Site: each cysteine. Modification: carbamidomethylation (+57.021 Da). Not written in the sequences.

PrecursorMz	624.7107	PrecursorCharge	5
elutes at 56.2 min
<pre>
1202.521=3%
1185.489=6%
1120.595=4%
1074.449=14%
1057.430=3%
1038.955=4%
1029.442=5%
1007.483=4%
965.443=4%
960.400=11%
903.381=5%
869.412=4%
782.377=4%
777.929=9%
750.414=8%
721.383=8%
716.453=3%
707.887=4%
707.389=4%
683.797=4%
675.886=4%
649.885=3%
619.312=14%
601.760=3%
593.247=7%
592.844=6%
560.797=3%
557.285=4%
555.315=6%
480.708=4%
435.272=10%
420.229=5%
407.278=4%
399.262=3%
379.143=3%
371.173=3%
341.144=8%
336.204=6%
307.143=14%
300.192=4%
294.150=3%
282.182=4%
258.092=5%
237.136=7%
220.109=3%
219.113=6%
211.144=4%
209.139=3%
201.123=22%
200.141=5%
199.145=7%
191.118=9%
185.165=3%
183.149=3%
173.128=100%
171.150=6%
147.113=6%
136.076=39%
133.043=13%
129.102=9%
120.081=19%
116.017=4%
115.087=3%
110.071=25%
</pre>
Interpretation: SLVVVHPLAKPGADPCLYQNGGCEHICK (highly likely, 90%)
Elemental formula: C135H215N39O40S3; Backbone bonds with an ion: 11 of 27; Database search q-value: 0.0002; From protein: Pro-epidermal growth factor (EGF, P01133); Location: 730-757; Peptide ends: one end was not made by the enzyme
Ion assignments:
mz,ion
173.128,a2
136.076,imm(Y)
110.071,imm(H)
201.123,b2
307.143,y2
1074.449,y9
133.043,imm(C(cam))
960.400,y8
435.272,internal VVVH
129.102,y1-H2O
341.144,internal PGAD
237.136,internal VH
593.247,y10-NH3^2
199.145,internal VV
1185.489,y10-NH3
171.150,internal VV-CO
336.204,internal VVH
147.113,y1
1029.442,y18-H2O^2
420.229,y3
903.381,y7
258.092,internal PC
200.141,internal AK
211.144,internal PL
480.708,y8^2
282.182,b3-H2O
300.192,b3
557.285,y4
399.262,b4
1202.521,y10
371.173,internal PCL
601.760,y10^2
1057.430,y9-NH3
183.149,internal PL-CO
209.139,internal VH-CO

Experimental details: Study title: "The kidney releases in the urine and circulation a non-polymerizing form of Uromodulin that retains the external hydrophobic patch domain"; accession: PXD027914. The sample was prepared from Homo sapiens. Proteins were subjected to digestion with trypsin. Fragmented using HCD.